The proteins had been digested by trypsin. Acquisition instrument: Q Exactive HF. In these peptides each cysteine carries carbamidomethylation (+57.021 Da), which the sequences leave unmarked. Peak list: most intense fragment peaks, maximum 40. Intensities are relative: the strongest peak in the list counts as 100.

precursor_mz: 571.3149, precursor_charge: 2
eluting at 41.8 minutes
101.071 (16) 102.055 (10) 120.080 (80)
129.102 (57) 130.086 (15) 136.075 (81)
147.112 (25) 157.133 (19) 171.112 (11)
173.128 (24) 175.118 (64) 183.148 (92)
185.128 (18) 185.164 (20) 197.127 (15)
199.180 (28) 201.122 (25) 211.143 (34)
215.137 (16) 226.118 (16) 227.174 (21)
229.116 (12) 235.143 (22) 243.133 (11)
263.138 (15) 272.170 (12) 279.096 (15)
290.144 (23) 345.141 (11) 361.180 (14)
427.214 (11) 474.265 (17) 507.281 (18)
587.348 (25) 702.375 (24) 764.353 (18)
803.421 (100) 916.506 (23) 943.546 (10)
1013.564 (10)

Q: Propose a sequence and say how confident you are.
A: QPITDLLADR (near certain)

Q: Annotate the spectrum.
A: 803.421 -> y7; 175.118 -> y1; 587.348 -> y5; 702.375 -> y6; 290.144 -> y2; 916.506 -> y8; 507.281 -> y9^2; 474.265 -> y4; 101.071 -> a1; 226.118 -> b2; 361.180 -> y3; 427.214 -> internal-PITD; 1013.564 -> y9